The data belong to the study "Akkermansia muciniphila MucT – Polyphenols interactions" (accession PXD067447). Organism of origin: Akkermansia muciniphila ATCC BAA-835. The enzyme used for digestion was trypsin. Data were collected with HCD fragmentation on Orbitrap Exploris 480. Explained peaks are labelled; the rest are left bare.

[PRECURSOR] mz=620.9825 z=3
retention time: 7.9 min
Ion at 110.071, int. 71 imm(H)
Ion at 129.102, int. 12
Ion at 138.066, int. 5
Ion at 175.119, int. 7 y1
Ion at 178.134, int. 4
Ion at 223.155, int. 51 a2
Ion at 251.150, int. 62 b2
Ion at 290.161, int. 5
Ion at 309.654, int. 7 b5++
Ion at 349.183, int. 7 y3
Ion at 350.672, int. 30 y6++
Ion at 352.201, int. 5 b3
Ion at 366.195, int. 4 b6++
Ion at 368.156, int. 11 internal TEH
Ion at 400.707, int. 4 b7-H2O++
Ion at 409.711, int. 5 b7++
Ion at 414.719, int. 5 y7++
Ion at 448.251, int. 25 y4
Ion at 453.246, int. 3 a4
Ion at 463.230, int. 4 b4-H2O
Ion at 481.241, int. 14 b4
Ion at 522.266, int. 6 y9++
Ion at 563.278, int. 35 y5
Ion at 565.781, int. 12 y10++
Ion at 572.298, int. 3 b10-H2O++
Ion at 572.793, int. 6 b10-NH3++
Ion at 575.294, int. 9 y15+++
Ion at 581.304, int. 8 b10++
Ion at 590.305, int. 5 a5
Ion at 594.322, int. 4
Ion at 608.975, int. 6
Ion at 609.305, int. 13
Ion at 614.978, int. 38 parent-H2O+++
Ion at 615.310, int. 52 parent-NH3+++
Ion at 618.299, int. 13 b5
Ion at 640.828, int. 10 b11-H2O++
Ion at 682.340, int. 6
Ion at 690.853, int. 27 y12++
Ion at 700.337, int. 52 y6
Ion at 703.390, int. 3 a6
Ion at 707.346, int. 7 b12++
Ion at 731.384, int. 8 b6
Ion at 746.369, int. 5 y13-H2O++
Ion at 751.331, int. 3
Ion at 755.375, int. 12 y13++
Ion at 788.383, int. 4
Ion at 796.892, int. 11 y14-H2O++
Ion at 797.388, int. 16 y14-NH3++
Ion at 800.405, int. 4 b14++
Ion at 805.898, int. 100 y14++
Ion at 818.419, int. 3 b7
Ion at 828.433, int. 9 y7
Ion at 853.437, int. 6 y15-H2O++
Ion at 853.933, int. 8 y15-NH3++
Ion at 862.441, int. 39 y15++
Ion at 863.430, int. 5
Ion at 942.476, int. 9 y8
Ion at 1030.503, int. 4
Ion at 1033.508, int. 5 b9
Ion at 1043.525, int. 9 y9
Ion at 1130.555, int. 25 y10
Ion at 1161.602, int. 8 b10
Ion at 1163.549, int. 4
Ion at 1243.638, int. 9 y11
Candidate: HLTEHLSTNKHDVSSR
Conf.: confident
PTMs: none
Chemical formula: C77H125N27O27
Share of listed intensity explained: 92%
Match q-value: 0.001
Protein's organism: Akkermansia muciniphila
Measured neutral mass: 1859.926 Da
Specificity: one end was not made by the enzyme